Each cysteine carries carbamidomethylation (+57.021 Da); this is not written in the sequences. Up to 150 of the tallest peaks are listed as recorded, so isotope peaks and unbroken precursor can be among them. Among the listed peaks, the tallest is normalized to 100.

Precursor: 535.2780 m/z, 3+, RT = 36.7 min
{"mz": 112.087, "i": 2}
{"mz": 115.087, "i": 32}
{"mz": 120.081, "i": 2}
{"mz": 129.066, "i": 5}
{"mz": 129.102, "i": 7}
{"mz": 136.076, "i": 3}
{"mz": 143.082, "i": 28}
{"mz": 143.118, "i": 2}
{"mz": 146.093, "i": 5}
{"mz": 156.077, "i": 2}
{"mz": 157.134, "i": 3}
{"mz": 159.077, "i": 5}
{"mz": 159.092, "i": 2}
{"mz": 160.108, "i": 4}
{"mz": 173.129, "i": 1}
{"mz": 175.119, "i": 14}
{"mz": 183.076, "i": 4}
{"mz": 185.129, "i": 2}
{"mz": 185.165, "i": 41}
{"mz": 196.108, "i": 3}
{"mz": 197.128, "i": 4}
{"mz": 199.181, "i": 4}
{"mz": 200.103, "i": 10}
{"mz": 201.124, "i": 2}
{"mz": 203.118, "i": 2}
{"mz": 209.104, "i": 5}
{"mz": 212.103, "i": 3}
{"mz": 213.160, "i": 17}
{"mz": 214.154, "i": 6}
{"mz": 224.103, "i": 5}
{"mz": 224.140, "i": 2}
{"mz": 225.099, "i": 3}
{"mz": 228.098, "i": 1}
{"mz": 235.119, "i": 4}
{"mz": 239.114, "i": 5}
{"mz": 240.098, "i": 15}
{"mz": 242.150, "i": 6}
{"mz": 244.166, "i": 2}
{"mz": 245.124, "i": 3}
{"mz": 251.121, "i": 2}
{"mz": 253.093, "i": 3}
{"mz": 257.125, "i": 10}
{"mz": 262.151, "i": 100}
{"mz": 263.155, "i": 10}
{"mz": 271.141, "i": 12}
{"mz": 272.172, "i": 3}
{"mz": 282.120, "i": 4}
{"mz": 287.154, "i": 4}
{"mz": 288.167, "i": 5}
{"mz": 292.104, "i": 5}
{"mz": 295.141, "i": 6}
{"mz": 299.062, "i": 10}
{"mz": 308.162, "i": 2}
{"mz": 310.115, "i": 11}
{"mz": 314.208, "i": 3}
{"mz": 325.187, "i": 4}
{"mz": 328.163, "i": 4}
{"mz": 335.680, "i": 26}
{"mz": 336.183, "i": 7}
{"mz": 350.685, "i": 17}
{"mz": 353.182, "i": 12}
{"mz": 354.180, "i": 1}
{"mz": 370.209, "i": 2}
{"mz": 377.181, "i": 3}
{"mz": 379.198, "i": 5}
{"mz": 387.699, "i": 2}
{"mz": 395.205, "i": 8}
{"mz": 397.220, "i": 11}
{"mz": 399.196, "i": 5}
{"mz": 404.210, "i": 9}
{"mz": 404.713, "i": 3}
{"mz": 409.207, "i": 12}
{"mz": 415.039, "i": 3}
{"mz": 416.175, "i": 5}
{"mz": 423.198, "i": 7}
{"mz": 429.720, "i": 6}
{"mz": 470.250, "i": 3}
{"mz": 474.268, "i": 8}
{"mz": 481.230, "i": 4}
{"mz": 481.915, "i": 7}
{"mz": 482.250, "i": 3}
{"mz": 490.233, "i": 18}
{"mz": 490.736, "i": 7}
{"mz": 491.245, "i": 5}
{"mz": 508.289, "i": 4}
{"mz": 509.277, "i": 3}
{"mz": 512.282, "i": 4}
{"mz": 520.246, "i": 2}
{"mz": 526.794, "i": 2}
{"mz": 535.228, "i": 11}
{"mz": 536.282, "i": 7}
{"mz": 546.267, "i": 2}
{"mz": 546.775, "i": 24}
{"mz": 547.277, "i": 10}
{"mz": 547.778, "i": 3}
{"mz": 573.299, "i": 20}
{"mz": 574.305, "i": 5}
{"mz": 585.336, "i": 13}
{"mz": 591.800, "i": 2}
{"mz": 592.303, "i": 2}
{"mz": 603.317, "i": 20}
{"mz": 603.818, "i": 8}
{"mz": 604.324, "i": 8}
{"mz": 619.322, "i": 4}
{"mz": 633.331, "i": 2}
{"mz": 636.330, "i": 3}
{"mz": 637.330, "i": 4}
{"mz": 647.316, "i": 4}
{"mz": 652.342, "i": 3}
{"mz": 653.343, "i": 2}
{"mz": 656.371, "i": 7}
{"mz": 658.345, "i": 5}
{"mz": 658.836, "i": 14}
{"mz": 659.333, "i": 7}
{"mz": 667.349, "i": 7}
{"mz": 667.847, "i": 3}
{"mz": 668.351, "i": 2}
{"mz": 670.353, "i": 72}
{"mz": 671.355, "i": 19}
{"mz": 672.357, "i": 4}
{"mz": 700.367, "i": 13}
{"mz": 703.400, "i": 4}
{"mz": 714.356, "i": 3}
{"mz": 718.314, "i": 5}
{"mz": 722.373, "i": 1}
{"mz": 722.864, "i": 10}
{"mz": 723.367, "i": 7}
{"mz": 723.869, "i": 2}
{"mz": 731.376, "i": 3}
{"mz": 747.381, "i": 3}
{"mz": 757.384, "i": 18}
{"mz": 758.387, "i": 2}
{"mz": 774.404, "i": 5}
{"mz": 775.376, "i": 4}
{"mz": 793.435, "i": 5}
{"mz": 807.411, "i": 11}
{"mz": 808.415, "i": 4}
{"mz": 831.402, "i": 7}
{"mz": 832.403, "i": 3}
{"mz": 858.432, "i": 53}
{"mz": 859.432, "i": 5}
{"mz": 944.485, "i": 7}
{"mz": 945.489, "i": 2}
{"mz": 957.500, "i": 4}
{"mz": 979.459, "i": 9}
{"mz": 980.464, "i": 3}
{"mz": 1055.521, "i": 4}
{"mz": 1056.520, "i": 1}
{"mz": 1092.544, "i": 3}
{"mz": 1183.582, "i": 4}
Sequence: AAQQLLGDHPPVDSR
Probability: 0.99
Elemental formula: C68H110N22O23
Precursor mass error: +0.5 ppm
Explained intensity: 57%
Backbone bonds with an ion: 11 of 14
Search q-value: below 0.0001
From protein: Uncharacterized protein (Pden_0255, A1AYM5)
Protein positions: 35-49
Species: Paracoccus denitrificans
Neutral mass: 1602.812 Da
Order taken from the database: G7-D8, P11-V12
Peak labels: 112.087 immonium R-NH3, 115.087 a2, 143.082 b2, 175.119 y1, 197.128 int(PV), 200.103 int(AQ), 214.154 int(QL-CO), 225.099 int(DH-CO), 235.119 int(HP), 242.150 int(QL), 245.124 y2-NH3, 253.093 int(DH), 257.125 int(QQ), 262.151 y2, 263.155 y2 iso1, 271.141 b3, 287.154 y5++, 310.115 int(GDH), 328.163 int(AQQ), 335.680 y6++, 336.183 y6++ iso1, 370.209 int(QQL), 377.181 y3, 395.205 y7-H2O++, 399.196 b4, 404.210 y7++, 404.713 y7++ iso1, 409.207 int(PPVD), 423.198 int(LGDH), 481.230 y9-H2O++, 490.233 y9++, 490.736 y9++ iso1, 512.282 b5, 546.775 y10++, 547.277 y10++ iso1, 547.778 y10++ iso2, 573.299 y5, 574.305 y5 iso1, 603.317 y11++, 603.818 y11++ iso1, 604.324 y11++ iso2, 652.342 y6-H2O, 653.343 y6-H2O iso1, 658.345 y12-H2O++, 658.836 y12-NH3++, 659.333 y12-NH3++ iso1, 667.349 y12++, 667.847 y12++ iso1, 668.351 y12++ iso2, 670.353 y6, 671.355 y6 iso1, 672.357 y6 iso2, 722.373 y13-H2O++, 722.864 y13-NH3++, 723.367 y13-NH3++ iso1, 723.869 y13-NH3++ iso2, 731.376 y13++, 807.411 y7, 808.415 y7 iso1, 979.459 y9, 980.464 y9 iso1, 1092.544 y10
Probably co-isolated: LVTGPEGLER [z=2] - 213.160 b2, 314.208 b3, 474.268 y4, 700.367 y6, 757.384 y7, 858.432 y8, 957.500 y9

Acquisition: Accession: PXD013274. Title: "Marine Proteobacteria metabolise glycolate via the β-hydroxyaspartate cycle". Sampled organism(s): Paracoccus denitrificans PD1222. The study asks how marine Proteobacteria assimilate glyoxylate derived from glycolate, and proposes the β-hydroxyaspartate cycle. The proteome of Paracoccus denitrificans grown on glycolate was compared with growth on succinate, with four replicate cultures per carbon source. Conditions of this sample: strain: PD1222; material: cells; time: mid-exponential phase; extract: SDS lysate, tryptic peptides (SP3). The enzyme used for digestion was trypsin. Source instrument: Q Exactive.